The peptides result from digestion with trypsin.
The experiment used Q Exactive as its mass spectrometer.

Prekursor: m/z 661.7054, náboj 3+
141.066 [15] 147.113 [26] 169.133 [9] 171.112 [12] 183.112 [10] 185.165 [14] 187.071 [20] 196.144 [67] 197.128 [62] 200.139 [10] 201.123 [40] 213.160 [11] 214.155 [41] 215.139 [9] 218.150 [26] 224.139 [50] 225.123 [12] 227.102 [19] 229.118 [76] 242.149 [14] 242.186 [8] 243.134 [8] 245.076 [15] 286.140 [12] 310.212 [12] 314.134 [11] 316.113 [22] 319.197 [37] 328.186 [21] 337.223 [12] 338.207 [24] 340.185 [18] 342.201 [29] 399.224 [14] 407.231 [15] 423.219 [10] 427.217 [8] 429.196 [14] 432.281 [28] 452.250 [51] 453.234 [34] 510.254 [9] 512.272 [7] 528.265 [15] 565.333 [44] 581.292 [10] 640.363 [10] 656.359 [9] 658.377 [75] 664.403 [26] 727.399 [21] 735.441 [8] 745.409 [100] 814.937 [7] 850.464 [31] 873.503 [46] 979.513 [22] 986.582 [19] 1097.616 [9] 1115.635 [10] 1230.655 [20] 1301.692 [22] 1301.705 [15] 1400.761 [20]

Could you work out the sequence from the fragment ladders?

Charge 3+ and m/z 661.7054 put the neutral mass of the precursor at 1982.094 Da.

y ions: C-terminus first, starting mass water plus a proton (19.018):
y1 147.113: +128.095 = K
y2 218.150: +71.037 = A
y3 319.197: +101.047 = T
y4 432.281: +113.084 = L/I
y6 658.377: +226.096 = a gap (could be E + P, in either order)
y7 745.409: +87.032 = S
y8 873.503: +128.094 = K
y9 986.582: +113.079 = L/I
y10 1115.635: +129.053 = E
y11 1230.655: +115.020 = D
y12 1301.692: +71.037 = A
y13 1400.761: +99.069 = V
Spacing between the final y ion and MH+: 582.34 = unidentified residues

That gives [582.34]VADELKS[226.096]LTAK; these steps do not settle the rest. Mass does not tell L from I, so L stands for either.

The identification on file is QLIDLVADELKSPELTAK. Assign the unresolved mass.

The gap of 582.34 is QLIDL, calculated 582.338.
The gap of 226.096 is PE, calculated 226.095.
Whole peptide: calculated 1982.094 Da, measured 1982.094.

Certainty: 0.99
Interpreted peaks: y1 at 147.113, internal VA at 171.112, internal LV-28 at 185.165, internal AD at 187.071, internal LT-18 at 197.128, y2-18 at 200.139, y2-17 at 201.123, internal LV at 213.160, a2 at 214.155, internal LT at 215.139, y2 at 218.150, b2-18 at 224.139, b2-17 at 225.123, internal PE at 227.102, internal ID at 229.118, b2 at 242.149, internal LK at 242.186, internal EL at 243.134, internal DE at 245.076, internal VAD at 286.140, internal SPE at 314.134, internal ADE at 316.113, y3 at 319.197, internal DLV at 328.186, b3-18 at 337.223, b3-17 at 338.207, internal PEL at 340.185, internal LID at 342.201, internal DLVA at 399.224, internal SPEL at 427.217, internal ADEL at 429.196, y4 at 432.281, b4-18 at 452.250, b4-17 at 453.234, internal PELTA at 512.272, b5-18 at 565.333, y6-18 at 640.363, y6 at 658.377, b6-18 at 664.403, y7-18 at 727.399, b7-18 at 735.441, y7 at 745.409, y15(2+) at 814.937, b8-18 at 850.464, y8 at 873.503, b9-18 at 979.513, y9 at 986.582, y10-18 at 1097.616, y10 at 1115.635, y11 at 1230.655, y12 at 1301.692, y13 at 1400.761